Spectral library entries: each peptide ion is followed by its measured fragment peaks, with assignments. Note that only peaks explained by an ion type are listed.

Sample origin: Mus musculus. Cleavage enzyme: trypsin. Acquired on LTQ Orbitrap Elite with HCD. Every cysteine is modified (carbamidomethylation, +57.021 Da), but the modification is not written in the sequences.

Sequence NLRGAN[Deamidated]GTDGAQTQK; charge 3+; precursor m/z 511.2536
129.066;21 [internal GA] 129.103;84 [y1-H2O] 130.086;21 [y1-NH3] 147.113;46 [y1] 159.076;8 [internal GT] 173.055;21 [internal N[Deamidated]G] 200.103;8 [internal AQ] 200.140;39 [a2] 212.103;9 [internal QT-H2O] 217.083;14 [internal TD]
230.113;19 [internal QT] 257.161;9 [y2-H2O] 258.144;35 [y2-NH3] 275.172;19 [y2] 358.172;9 [internal QTQ] 376.225;53 [y3] 384.237;9 [b3] 400.193;9 [internal RGAN[Deamidated]] 470.225;20 [b10-H2O^2] 486.267;16 [y4-H2O]
487.253;39 [y4-NH3] 504.279;40 [y4] 575.318;17 [y5] 615.309;7 [y6-NH3] 627.322;60 [b6] 632.336;100 [y6] 684.343;92 [b7] 729.351;8 [y7-H2O] 747.362;54 [y7] 767.384;7 [b8-H2O]
785.390;16 [b8] 957.445;9 [b10]
ID confidence: strong